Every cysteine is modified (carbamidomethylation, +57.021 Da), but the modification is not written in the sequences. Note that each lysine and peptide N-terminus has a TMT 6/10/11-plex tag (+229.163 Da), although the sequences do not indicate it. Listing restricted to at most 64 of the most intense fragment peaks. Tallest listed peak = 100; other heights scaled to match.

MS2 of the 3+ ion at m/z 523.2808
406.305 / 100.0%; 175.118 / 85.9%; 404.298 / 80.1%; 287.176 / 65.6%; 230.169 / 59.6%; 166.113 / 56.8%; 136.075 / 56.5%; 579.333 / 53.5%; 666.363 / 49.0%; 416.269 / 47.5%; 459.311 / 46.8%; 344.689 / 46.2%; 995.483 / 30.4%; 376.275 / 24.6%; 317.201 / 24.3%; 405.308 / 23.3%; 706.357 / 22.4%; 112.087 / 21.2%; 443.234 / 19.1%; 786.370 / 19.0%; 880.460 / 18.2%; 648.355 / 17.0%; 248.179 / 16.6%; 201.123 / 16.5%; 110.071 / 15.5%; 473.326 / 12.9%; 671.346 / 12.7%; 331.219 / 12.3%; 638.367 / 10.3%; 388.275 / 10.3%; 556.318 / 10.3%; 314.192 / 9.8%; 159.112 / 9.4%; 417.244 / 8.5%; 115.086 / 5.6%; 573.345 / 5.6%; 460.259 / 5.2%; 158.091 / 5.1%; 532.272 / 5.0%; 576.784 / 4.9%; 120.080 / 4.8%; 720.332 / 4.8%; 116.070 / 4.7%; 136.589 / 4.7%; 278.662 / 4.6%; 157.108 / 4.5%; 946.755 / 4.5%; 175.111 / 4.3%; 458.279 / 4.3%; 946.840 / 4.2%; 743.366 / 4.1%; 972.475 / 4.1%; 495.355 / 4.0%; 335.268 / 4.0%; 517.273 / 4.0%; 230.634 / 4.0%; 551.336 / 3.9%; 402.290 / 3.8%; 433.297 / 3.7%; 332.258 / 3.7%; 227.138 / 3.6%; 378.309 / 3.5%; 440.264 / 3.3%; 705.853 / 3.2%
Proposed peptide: SVYSVDDLERR
How sure: near certain
Modified residues: only the fixed ones
Theoretical neutral mass: 1566.8205 Da
Explained intensity: 63%
Bond coverage: 9 of 10
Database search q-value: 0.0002
Order taken from the database: V5-D6
Annotation: {"175.12": "y1", "331.22": "y2", "166.11": "y2²⁺", "460.26": "y3", "230.63": "y3²⁺", "573.35": "y4", "287.18": "y4²⁺", "344.69": "y5²⁺", "576.78": "y9²⁺", "317.20": "b1", "416.27": "b2", "579.33": "b3", "666.36": "b4", "880.46": "b6", "995.48": "b7", "157.11": "y1-H2O", "158.09": "y1-NH3", "314.19": "y2-NH3", "443.23": "y3-NH3", "556.32": "y4-NH3", "278.66": "y4-NH3²⁺", "671.35": "y5-NH3", "786.37": "y6-NH3", "972.48": "y8-NH3", "648.36": "b4-H2O", "388.28": "a2", "551.34": "a3", "638.37": "a4", "517.27": "prec-H2O³⁺", "112.09": "R-NH3 immonium", "136.08": "Y immonium", "230.17": "cleaved tag"}

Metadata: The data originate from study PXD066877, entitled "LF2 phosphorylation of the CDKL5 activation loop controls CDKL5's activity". Sample source (organism): Chlamydomonas reinhardtii. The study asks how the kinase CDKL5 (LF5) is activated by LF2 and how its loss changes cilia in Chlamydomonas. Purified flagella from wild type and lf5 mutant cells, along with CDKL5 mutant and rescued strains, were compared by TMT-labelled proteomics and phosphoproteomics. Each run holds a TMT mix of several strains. Recorded for this sample: method: TMT 6-plex, Q Exactive Plus. Digestion of the proteins employed trypsin. MS2 fragmentation method: HCD.